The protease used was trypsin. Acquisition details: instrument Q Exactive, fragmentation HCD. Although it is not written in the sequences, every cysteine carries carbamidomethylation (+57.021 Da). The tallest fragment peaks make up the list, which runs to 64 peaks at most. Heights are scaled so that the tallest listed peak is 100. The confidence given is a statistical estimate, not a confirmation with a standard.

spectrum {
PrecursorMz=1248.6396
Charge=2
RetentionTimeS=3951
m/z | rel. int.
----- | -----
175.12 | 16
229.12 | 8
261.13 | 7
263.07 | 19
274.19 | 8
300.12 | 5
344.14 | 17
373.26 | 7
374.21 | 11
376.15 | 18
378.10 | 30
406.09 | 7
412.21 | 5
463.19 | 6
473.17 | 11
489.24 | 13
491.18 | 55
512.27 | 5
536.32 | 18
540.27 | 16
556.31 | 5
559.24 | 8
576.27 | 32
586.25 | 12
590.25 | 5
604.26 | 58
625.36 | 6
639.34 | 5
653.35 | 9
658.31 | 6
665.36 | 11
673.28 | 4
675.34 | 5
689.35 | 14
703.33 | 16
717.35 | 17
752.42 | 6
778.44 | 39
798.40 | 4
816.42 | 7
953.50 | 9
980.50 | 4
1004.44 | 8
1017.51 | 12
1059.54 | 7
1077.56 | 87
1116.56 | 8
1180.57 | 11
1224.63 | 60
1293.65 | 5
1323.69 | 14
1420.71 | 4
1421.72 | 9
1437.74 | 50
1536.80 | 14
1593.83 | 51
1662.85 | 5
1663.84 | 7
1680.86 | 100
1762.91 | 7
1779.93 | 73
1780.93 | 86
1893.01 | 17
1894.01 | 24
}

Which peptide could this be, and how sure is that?
- LDDM[+15.9949]LIVSGVNVFPSDIEYVVR, 0.99

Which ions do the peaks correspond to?
y1 175.12
y2 274.19
y3 373.26
y4 536.32
y5 665.36
y6 778.44
y8 980.50
y9 1077.56
y10 1224.63
y11 1323.69
y12 1437.74
y13 1536.80
y14 1593.83
y15 1680.86
y16 1779.93
y17 1893.01
b2 229.12
b3 344.14
b4 491.18
b5 604.26
b6 717.35
b7 816.42
b10 1059.54
y11-H2O++ 653.35
y12-NH3 1420.71
y15-H2O 1662.85
y15-NH3 1663.84
y16-NH3 1762.91
b4-H2O 473.17
b5-CH4SO 540.27
b5-H2O 586.25
b7-CH4SO 752.42
b7-H2O 798.40
a4 463.19
a5 576.27
a6 689.35
int. M[+15.9949]L 261.13
int. DM[+15.9949] 263.07
int. PSD 300.12
int. M[+15.9949]LI 374.21
int. DM[+15.9949]L 376.15
int. DDM[+15.9949] 378.10
int. DM[+15.9949]LI 489.24
y16 isotope 1780.93
y17 isotope 1894.01

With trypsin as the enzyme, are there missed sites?
There are none.

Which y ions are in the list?
y1, y2, y3, y4, y5, y6, y8, y9, y10, y11, y12, y13, y14, y15, y16 and y17.